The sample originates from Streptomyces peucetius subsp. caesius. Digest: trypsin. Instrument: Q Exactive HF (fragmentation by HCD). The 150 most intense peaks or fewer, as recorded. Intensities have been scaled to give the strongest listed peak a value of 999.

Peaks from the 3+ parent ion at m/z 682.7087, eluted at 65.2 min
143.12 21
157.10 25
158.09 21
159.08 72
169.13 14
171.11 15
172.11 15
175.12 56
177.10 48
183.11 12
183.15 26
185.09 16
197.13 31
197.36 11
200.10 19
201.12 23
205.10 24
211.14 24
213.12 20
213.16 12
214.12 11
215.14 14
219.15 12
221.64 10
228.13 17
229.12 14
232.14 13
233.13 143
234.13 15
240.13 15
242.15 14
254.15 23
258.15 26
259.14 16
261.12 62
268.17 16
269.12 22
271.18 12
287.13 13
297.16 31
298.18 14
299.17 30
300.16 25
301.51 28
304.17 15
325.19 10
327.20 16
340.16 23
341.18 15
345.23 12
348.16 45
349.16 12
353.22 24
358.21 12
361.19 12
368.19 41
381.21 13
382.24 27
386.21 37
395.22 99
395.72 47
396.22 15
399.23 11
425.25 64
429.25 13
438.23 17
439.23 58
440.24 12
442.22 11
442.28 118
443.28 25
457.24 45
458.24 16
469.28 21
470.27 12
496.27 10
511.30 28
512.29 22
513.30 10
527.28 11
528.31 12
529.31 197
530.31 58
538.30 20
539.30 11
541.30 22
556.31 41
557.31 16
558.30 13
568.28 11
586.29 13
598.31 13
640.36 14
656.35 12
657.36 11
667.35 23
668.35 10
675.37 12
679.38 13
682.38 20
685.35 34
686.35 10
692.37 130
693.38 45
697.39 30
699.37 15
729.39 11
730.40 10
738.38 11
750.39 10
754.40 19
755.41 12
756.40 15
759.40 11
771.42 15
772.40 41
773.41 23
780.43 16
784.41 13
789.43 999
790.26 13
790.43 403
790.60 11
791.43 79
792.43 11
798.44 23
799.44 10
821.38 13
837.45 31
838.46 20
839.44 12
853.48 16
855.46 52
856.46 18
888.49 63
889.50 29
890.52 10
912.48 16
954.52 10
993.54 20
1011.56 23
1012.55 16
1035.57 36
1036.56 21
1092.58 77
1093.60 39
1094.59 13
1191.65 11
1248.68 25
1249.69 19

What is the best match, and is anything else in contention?
SAVGAAVELGVGFVPYSPLGR (99%)

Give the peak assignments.
143.12 (internal AV-CO) | 157.10 (internal VG) | 158.09 (y1-NH3) | 159.08 (b2) | 169.13 (internal VP-CO) | 171.11 (internal AV) | 175.12 (y1) | 177.10 (internal GF-CO) | 183.15 (internal PL-CO) | 185.09 (internal SP) | 197.13 (internal VP) | 200.10 (internal GAA) | 201.12 (internal VE-CO) | 205.10 (internal GF) | 211.14 (internal PL) | 214.12 (internal GVG) | 221.64 (y4 2+) | 228.13 (internal AVG) | 229.12 (internal VE) | 232.14 (y2) | 233.13 (internal PY-CO) | 234.13 (internal PY-CO isotope) | 240.13 (b3-H2O) | 242.15 (internal AAV) | 258.15 (b3) | 261.12 (internal PY) | 268.17 (internal PLG) | 297.16 (b4-H2O) | 298.18 (internal SPL) | 299.17 (internal AVGA) | 300.16 (internal AVE) | 304.17 (internal VGF) | 327.20 (internal LGVG) | 345.23 (y3) | 348.16 (internal PYS) | 349.16 (internal PYS isotope) | 361.19 (internal GVGF) | 368.19 (b5-H2O) | 386.21 (b5) | 395.22 (y7 2+) | 395.72 (y7 2+ isotope) | 396.22 (y7 2+ 2nd isotope) | 425.25 (y4-NH3) | 439.23 (b6-H2O) | 440.24 (b6-H2O isotope) | 442.28 (y4) | 443.28 (y4 isotope) | 457.24 (b6) | 458.24 (b6 isotope) | 511.30 (y5-H2O) | 512.29 (y5-NH3) | 528.31 (a7) | 529.31 (y5) | 530.31 (y5 isotope) | 538.30 (b7-H2O) | 539.30 (b7-H2O isotope) | 556.31 (b7) | 557.31 (b7 isotope) | 657.36 (a8) | 667.35 (b8-H2O) | 668.35 (b8-H2O isotope) | 685.35 (b8) | 686.35 (b8 isotope) | 692.37 (y6) | 693.38 (y6 isotope) | 772.40 (y7-NH3) | 773.41 (y7-NH3 isotope) | 780.43 (b9-H2O) | 789.43 (y7) | 790.43 (y7 isotope) | 791.43 (y7 2nd isotope) | 792.43 (y7 3rd isotope) | 798.44 (b9) | 799.44 (b9 isotope) | 837.45 (b10-H2O) | 838.46 (b10-H2O isotope) | 855.46 (b10) | 856.46 (b10 isotope) | 888.49 (y8) | 889.50 (y8 isotope) | 993.54 (b12-H2O) | 1011.56 (b12) | 1012.55 (b12 isotope) | 1035.57 (y9) | 1036.56 (y9 isotope) | 1092.58 (y10) | 1093.60 (y10 isotope) | 1191.65 (y11) | 1248.68 (y12) | 1249.69 (y12 isotope)